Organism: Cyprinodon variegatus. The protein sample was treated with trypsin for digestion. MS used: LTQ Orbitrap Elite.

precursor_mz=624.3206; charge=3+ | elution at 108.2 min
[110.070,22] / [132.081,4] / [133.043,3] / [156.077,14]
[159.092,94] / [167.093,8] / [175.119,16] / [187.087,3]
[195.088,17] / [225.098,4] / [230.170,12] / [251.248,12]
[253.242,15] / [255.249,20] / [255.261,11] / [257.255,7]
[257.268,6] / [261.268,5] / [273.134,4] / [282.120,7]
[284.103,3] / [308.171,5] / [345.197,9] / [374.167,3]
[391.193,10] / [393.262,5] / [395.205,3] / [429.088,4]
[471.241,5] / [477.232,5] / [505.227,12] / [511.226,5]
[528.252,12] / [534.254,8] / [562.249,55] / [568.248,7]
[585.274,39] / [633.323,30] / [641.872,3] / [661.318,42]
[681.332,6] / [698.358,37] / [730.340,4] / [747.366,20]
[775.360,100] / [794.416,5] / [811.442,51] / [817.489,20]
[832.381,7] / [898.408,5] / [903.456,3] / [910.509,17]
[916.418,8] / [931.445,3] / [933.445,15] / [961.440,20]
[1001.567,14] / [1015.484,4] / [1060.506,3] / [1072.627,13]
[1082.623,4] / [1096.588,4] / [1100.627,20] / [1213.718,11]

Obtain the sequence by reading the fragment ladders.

Precursor m/z 624.3206, charge 3+, neutral mass 1869.940 Da.

y series, read from the C-terminus, starting from water plus a proton (19.018):
y1 175.119: +156.101 = R
y3 391.193: +216.074 = possibly D + T, or E + S (order not shown)
y4 528.252: +137.059 = H
y5 585.274: +57.022 = G
y6 698.358: +113.084 = L/I
y7 811.442: +113.084 = L/I
y8 910.509: +99.067 = V
y9 1096.588: +186.079 = W
Remaining mass between the last y ion and MH+: 774.36 = a gap, left open

b ladder from the N-terminus, baseline proton = 1.007:
b1 345.197: +344.190 = D with the terminal +229.16
b2 505.227: +160.030 = C(+57.02)
b3 562.249: +57.022 = G
b4 661.318: +99.069 = V
b5 775.360: +114.042 = N
b6 961.440: +186.080 = W
b7 1060.506: +99.066 = V

Sequence with mass gaps: (+229.16)-DC(+57.02)GVNWVLLGH<216.074>R. L = Leu or Ile.

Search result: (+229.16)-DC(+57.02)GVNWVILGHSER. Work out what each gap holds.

216.074: SE, 216.075 by calculation
Whole peptide: calculated 1869.936 Da, measured 1869.940.

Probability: 0.99
Assignments: H immonium at 110.070, C(cam) immonium at 133.043, W immonium at 159.092, internal GH-CO at 167.093, y1 at 175.119, internal GH at 195.088, internal HS at 225.098, cleaved tag at 230.170, internal GHS at 282.120, internal LGH at 308.171, b1 at 345.197, y3-NH3 at 374.167, y3 at 391.193, internal LGHS at 395.205, a2 at 477.232, b2 at 505.227, y4-NH3 at 511.226, y4 at 528.252, a3 at 534.254, b3 at 562.249, y5-NH3 at 568.248, y5 at 585.274, a4 at 633.323, b4 at 661.318, y6-NH3 at 681.332, y6 at 698.358, a5 at 747.366, b5 at 775.360, y7-NH3 at 794.416, y7 at 811.442, y8 at 910.509, a6 at 933.445, b6 at 961.440, b7 at 1060.506, y9 at 1096.588